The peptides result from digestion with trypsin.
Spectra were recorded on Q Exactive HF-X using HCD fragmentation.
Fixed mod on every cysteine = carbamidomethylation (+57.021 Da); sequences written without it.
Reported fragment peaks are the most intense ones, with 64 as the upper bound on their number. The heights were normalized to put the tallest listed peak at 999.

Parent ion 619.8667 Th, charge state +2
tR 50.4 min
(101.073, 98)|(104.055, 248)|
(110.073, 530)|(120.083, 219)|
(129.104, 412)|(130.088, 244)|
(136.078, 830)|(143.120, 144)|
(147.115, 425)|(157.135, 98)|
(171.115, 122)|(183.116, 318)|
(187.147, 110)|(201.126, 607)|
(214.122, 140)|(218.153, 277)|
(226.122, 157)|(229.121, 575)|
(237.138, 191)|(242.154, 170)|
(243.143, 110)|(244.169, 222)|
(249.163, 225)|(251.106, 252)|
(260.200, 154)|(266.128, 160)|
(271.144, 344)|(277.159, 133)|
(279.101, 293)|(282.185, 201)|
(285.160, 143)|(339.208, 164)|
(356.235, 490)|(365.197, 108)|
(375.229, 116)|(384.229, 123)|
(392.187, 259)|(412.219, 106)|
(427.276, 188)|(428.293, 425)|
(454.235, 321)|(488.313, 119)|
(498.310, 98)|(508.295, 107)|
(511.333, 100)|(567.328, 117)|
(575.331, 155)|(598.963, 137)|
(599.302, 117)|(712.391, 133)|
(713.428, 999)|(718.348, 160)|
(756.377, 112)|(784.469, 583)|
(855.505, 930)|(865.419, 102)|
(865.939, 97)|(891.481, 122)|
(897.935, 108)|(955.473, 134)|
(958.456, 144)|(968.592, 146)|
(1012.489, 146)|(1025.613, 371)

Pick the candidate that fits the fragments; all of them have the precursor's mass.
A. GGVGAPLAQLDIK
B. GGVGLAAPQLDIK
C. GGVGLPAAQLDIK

GGVGLAAPQLDIK, option B. The b and y ion matches total 8 for A, 12 for B and 10 for C.

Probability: 0.99
What each peak is:
y6	713.43
y8	855.51
y7	784.47
a5	356.24
y1	147.12
y1-H2O	129.10
y10	1025.61
b4	271.14
int. PQLD	454.24
y1-NH3	130.09
int. GLA	242.15
int. PQL	339.21
y2	260.20
y9	968.59
b3	214.12
b5	384.23
y4	488.31
y3	375.23
b7-H2O	508.30
Imm-Q	101.07